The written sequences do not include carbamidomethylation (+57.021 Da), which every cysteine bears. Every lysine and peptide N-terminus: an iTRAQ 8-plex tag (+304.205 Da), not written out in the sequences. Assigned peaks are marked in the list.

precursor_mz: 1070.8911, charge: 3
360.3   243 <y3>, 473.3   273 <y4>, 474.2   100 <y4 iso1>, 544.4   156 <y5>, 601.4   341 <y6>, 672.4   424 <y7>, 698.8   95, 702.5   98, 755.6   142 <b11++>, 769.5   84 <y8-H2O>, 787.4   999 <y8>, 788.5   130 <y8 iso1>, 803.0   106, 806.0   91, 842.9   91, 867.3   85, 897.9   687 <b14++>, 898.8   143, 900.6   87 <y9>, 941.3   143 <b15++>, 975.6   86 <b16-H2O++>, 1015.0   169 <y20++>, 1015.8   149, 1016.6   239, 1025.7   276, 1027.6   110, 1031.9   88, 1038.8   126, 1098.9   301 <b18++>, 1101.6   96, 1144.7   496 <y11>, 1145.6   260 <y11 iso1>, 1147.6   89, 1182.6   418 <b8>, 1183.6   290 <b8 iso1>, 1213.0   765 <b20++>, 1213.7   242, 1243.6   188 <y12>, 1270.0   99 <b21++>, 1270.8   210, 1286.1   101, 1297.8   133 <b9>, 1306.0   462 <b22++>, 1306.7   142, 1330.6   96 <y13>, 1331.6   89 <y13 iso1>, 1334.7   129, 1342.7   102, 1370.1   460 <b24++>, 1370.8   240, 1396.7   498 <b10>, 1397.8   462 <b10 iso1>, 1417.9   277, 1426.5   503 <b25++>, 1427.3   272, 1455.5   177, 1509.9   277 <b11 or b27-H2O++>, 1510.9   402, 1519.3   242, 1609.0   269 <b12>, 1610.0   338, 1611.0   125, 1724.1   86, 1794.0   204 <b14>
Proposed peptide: VAEFFQGVDVIVNASSVEDIDAGAIGQR [firm]
Modifications: only the fixed ones
Formula: C134[13C]7H224N37[15N]O47
Precursor mass error: +0.1 ppm
Matched intensity: 68%
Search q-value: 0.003
From protein: Drebrin (Dbn1, Q07266)
Location: 105-132

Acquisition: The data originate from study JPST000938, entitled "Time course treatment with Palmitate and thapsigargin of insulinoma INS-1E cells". Biological source: Rattus rattus. The digestion used trypsin. Acquisition details: instrument LTQ Orbitrap Velos, fragmentation CID. The fragment scans are low resolution (about ±0.5 m/z).